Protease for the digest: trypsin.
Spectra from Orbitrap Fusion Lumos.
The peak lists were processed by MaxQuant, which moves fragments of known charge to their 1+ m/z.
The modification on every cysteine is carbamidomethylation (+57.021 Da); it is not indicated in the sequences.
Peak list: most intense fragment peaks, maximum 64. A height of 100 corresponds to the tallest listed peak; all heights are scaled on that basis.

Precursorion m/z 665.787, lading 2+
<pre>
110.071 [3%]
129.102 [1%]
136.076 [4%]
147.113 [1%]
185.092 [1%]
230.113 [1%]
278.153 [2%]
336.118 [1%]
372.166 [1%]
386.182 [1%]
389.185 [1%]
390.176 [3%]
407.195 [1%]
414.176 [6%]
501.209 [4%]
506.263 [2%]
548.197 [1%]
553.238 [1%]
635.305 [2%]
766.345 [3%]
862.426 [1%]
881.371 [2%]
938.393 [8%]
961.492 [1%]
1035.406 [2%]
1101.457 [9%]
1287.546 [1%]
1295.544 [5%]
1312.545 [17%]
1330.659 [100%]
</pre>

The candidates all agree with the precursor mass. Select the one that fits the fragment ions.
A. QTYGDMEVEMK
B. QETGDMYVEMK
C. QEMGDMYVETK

QTYGDMEVEMK, option A. Matched ions (b and y): 10 for A, 4 for B and 1 for C.

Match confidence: 0.99
Assignments: y1 +K at 147.113; y2 +M at 278.153; y3 +E at 407.195; y4 +V at 506.263; y5 +E at 635.305; y6 +M at 766.345; y7 +D at 881.371; y8 +G at 938.393; y9 +Y at 1101.457; b2 +QT at 230.113; y1-H2O at 129.102; y3-H2O at 389.185; b5-NH3 at 548.197; b9-H2O at 1035.406; int(YGD) at 336.118; immonium Y at 136.076